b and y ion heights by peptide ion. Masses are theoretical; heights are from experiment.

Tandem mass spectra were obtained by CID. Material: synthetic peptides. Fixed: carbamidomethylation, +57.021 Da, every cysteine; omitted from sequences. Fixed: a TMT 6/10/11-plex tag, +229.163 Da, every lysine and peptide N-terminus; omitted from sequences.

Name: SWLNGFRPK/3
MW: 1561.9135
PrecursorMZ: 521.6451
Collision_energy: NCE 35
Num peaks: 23
188.642 2 y1++
237.168 9 y2++
315.218 2 y3++
317.202 7 b1+
376.276 18 y1+
388.753 3 y4++
417.263 7 y5++
473.328 100 y2+
474.285 28 y6++
503.282 24 b2+
530.827 6 y7++
545.803 48 b7++
594.330 7 b8++
616.366 19 b3+
623.867 12 y8++
629.430 3 y3+
730.409 13 b4+
776.498 1 y4+
787.430 14 b5+
833.519 1 y5+
934.498 6 b6+
947.562 2 y6+
1090.599 1 b7+

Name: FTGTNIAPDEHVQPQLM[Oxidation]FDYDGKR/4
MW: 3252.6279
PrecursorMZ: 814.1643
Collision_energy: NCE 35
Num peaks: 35
266.692 4 y2++
295.203 32 y3++
434.248 40 y5++
589.398 32 y3+
636.355 4 b4+
638.813 12 y8++
660.338 24 y14+++
695.355 4 y9++
703.353 56 y15+++
706.854 64 b11++
750.398 48 b5+
756.388 60 b12++
774.046 64 y17+++
820.418 12 b13++
835.420 4 y19+++
863.482 100 b6+
867.489 12 y5+
871.940 32 y12++
921.474 52 y13++
932.973 8 b15++
934.520 92 b7+
959.806 4 y23+++
989.515 12 b16++
990.004 12 y14++
1027.179 12 b23+++
1054.525 12 y15++
1112.039 8 y16++
1129.584 12 y7+
1146.599 44 b9+
1160.565 56 y17++
1194.081 20 b19++
1196.084 8 y18++
1275.642 20 b10+
1276.619 16 y8+
1333.126 16 b21++

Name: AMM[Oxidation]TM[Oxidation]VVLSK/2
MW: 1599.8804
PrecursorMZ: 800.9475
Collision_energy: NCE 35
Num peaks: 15
301.207 18 b1+
376.276 55 y1+
463.308 55 y2+
511.810 36 y7++
576.392 36 y3+
579.283 9 b3+
675.460 45 y4+
680.331 100 b4+
774.529 27 y5+
926.435 27 b6+
1022.612 82 y7+
1025.503 36 b7+
1138.587 18 b8+
1225.619 18 b9+
1300.688 18 y9+

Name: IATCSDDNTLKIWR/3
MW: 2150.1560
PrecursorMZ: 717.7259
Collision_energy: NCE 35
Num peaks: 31
343.254 16 b1+
361.198 5 y2+
414.291 12 b2+
416.274 3 y4++
472.816 5 y5++
474.282 7 y3+
515.339 9 b3+
523.340 7 y6++
580.361 100 y7++
637.875 61 y8++
675.370 10 b4+
695.388 20 y9++
738.904 13 y10++
762.402 4 b5+
818.919 8 y11++
831.540 9 y4+
839.448 34 b11++
869.443 18 y12++
877.429 49 b6+
895.990 38 b12++
904.962 62 y13++
944.624 6 y5+
989.029 27 b13++
992.456 56 b7+
1045.672 2 y6+
1106.499 3 b8+
1159.715 4 y7+
1207.546 2 b9+
1274.742 2 y8+
1320.630 2 b10+
1476.801 1 y10+

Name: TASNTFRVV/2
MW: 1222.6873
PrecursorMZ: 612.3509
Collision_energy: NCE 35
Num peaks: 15
217.155 1 y2+
331.218 8 b1+
373.256 2 y3+
402.255 6 b2+
489.287 6 b3+
504.277 100 b7++
520.324 5 y4+
553.811 12 b8++
603.330 27 b4+
621.372 4 y5+
704.378 23 b5+
735.415 3 y6+
822.447 9 y7+
851.446 11 b6+
893.484 16 y8+

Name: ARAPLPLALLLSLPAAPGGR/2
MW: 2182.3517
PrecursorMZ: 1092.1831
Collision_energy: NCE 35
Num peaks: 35
386.215 21 y4+
457.308 31 b2+
528.346 7 b3+
582.859 3 y12++
623.416 34 b10++
625.398 59 b4+
679.958 24 b11++
723.446 17 y15++
738.482 41 b5+
780.016 17 b13++
825.458 21 y9+
828.514 7 y17++
835.535 7 b6+
864.033 24 y18++
899.579 17 b16++
938.542 31 y10+
942.083 28 y19++
948.106 41 b17++
948.619 31 b7+
976.617 10 b18++
1005.127 69 b19++
1019.656 28 b8+
1051.626 83 y11+
1132.740 31 b9+
1164.710 69 y12+
1235.747 17 y13+
1245.824 24 b10+
1348.831 10 y14+
1358.909 31 b11+
1445.941 86 b12+
1559.025 76 b13+
1656.077 97 b14+
1727.115 100 b15+
1798.152 62 b16+
1883.159 3 y19+

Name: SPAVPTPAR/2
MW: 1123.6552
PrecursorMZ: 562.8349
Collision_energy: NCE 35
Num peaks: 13
175.119 8 y1+
317.202 38 b1+
343.209 4 y3+
444.257 1 y4+
485.292 18 b3+
541.309 34 y5+
584.361 53 b4+
640.378 5 y6+
681.413 1 b5+
711.415 4 y7+
782.461 25 b6+
808.468 100 y8+
950.551 12 b8+